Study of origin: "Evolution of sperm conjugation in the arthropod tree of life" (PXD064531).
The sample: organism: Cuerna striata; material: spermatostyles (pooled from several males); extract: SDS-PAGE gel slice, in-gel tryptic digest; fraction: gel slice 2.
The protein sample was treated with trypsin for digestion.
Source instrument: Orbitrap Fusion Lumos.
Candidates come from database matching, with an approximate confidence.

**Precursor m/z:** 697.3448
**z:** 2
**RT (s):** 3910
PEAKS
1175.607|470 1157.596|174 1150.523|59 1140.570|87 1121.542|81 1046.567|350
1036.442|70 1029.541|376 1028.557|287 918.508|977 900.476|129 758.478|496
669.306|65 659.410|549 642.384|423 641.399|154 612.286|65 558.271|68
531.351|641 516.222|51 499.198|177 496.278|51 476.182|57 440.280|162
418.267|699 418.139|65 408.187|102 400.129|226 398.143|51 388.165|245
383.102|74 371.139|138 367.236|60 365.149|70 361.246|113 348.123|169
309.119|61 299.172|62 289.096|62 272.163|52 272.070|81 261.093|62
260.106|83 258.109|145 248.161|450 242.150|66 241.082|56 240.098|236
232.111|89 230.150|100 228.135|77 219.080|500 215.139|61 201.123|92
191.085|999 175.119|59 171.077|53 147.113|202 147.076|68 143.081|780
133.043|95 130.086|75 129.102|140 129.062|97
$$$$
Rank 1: SMEQC[Carbamidomethyl]VQLGLTK (confidence 0.99)
Modified residues: carbamidomethylation on C5; Precursor error: +0.7 ppm; Matched intensity: 78%; Bonds covered: 10 of 11; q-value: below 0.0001; Neutral mass: 1392.675 Da; Order not fixed by the main ion series: S1-M2
Fragment ions:
y1	147.113
y2	248.161
y3	361.246
y4	418.267
y5	531.351
y6	659.410
y7	758.478
y8	918.508
y9	1046.567
y10	1175.607
b2	219.080
b3	348.123
b4	476.182
y1-18	129.102
y1-17	130.086
y2-18	230.150
y6-18	641.399
y6-17	642.384
y9-18	1028.557
y9-17	1029.541
y10-18	1157.596
a2	191.085
LT internal	215.139
VQ internal	228.135
C[Carbamidomethyl]V-28 internal	232.111
EQ-18 internal	240.098
QL internal	242.150
EQ internal	258.109
C[Carbamidomethyl]V internal	260.106
ME internal	261.093
GLT internal	272.163
QC[Carbamidomethyl] internal	289.096
QLG internal	299.172
QC[Carbamidomethyl]V internal	388.165
EQC[Carbamidomethyl]-18 internal	400.129
EQC[Carbamidomethyl] internal	418.139
QC[Carbamidomethyl]VQ internal	516.222
immonium C(cam)	133.043